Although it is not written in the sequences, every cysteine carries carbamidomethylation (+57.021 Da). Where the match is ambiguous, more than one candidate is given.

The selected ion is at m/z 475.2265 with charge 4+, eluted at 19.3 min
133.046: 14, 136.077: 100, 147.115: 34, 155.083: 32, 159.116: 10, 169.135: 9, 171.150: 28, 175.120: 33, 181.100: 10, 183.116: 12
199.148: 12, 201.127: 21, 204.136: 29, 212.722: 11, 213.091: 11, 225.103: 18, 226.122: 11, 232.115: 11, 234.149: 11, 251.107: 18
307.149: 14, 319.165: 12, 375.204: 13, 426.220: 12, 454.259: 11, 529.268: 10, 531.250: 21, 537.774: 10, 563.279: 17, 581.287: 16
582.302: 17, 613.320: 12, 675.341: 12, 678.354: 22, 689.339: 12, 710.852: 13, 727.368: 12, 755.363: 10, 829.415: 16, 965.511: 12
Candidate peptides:
* QADYCVSHMKPYVDGK | 0.90
PTMs: only the fixed ones
Chemical formula: C82H124N22O26S2
Calculated monoisotopic mass: 1896.8499 Da
Protein: Spectrin alpha chain, non-erythrocytic 1 (SPTAN1, Q13813)
Protein positions: 2437-2452
Organism: Homo sapiens
Order not fixed by the main ion series: Q1-Y4, C5-S7, H8-K10, Y12-V13
Annotation:
- y1, 147.115
- y2, 204.136
- y3, 319.165
- y5, 581.287
- y6, 678.354
- y9++, 537.774
- y12++, 710.852
- y5-H2O, 563.279
- y9-NH3++, 529.268
- C(cam) immonium, 133.046
- Y immonium, 136.077

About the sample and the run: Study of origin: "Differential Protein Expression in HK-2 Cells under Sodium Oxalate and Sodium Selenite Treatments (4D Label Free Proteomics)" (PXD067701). Sample organism: Homo sapiens. Recorded for this sample: strain: HK-2; material: cells. The sample was digested using trypsin. Spectra were recorded on Q Exactive using HCD fragmentation.